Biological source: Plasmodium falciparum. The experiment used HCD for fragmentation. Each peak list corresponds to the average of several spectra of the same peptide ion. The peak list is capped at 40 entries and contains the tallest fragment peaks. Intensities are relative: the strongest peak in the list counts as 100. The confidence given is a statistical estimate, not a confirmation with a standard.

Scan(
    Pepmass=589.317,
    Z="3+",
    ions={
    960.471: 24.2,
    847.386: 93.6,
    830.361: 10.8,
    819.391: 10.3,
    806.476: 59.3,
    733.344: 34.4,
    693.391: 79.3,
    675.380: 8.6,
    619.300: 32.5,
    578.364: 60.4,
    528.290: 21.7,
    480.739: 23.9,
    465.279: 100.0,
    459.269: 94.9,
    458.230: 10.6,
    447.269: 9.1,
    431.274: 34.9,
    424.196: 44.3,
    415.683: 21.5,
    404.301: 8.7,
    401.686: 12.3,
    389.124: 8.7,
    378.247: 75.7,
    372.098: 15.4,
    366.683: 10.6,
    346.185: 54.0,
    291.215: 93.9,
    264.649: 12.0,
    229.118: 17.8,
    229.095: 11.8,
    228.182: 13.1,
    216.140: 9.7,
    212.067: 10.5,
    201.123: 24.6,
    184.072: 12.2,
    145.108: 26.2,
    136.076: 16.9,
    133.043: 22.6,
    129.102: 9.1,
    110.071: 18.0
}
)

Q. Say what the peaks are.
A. imm C(cam) = 133.043 | intact tag = 145.108 | internal-LS = 201.123 | internal-NN = 229.095 | internal-ID = 229.118 | y1 = 291.215 | b2 = 346.185 | y2 = 378.247 | internal-C[+57.0215]NN = 389.124 | a3 = 431.274 | y3-H2O = 447.269 | b3 = 459.269 | y3 = 465.279 | y4 = 578.364 | b4 = 619.300 | y5-H2O = 675.380 | y5 = 693.391 | b5 = 733.344 | y6 = 806.476 | a6 = 819.391 | b6-NH3 = 830.361 | b6 = 847.386 | b7 = 960.471

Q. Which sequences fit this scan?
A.
* [+144.1021]-SNIC[+57.0215]NNIIDLSSK[+144.1021] 99%